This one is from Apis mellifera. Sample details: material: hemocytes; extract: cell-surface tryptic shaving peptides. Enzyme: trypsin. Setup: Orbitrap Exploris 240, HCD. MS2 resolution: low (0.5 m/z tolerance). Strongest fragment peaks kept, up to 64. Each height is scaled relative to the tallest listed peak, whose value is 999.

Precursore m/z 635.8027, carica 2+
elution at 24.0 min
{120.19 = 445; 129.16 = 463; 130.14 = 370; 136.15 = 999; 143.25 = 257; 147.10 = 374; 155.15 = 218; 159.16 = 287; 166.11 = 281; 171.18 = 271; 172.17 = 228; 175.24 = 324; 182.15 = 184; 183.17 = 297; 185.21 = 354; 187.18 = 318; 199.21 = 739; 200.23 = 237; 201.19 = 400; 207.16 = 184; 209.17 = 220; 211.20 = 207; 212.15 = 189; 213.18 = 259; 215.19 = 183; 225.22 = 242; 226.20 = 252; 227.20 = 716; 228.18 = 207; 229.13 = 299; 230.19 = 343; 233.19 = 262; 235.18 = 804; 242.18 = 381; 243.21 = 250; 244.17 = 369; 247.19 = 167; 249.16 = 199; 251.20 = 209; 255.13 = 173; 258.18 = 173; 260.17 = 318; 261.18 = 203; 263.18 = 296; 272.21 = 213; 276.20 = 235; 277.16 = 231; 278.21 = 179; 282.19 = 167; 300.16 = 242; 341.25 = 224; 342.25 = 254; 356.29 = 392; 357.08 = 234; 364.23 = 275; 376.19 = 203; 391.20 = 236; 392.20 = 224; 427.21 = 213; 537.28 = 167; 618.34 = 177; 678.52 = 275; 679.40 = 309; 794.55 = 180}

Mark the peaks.
a1 120.19; y1-H2O 129.16; imm(Y) 136.15; y1 147.10; a2 207.16; b2 235.18; y2-H2O 242.18; y2 260.17; b3 364.23; y4 537.28; y6 679.40; y7 794.55

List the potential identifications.
M(ox)SELDAANYIK - 99%

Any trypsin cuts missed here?
None present.

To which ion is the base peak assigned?
m/z 136.15 corresponds to imm(Y), i.e. the immonium ion of tyrosine.